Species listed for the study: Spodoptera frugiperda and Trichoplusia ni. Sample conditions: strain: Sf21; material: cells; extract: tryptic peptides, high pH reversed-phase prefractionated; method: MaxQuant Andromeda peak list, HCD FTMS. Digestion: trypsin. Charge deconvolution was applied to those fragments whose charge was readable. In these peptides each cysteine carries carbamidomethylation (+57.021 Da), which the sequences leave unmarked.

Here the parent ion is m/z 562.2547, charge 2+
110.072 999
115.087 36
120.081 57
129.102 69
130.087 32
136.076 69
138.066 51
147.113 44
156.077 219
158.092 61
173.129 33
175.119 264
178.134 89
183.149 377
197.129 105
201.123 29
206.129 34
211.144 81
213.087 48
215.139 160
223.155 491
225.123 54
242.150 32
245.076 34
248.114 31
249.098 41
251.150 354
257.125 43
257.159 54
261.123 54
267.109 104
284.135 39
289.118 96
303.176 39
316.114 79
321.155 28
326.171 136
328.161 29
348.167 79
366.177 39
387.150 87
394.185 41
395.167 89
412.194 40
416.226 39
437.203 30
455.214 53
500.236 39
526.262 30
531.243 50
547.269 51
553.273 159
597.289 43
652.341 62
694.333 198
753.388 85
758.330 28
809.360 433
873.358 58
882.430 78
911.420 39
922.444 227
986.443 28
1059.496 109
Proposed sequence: HLDFM[Oxidation]ASMR
Match probability: 70%
Lower-ranked matches: HLDFMASM[Oxidation]R 25%
These differ only in where the modification sits.
Annotated peaks (first sequence): imm. H = 110.072, a2 = 223.155, y7-CH4SO = 809.360, b2 = 251.150, y1 = 175.119, y8-CH4SO = 922.444, y6-CH4SO = 694.333, b3-H2O = 348.167, y1-NH3 = 158.092, y7 = 873.358, imm. F = 120.081, y5-CH4SO = 547.269, b4 2+ = 257.125, b3 = 366.177, y6 = 758.330, y8 = 986.443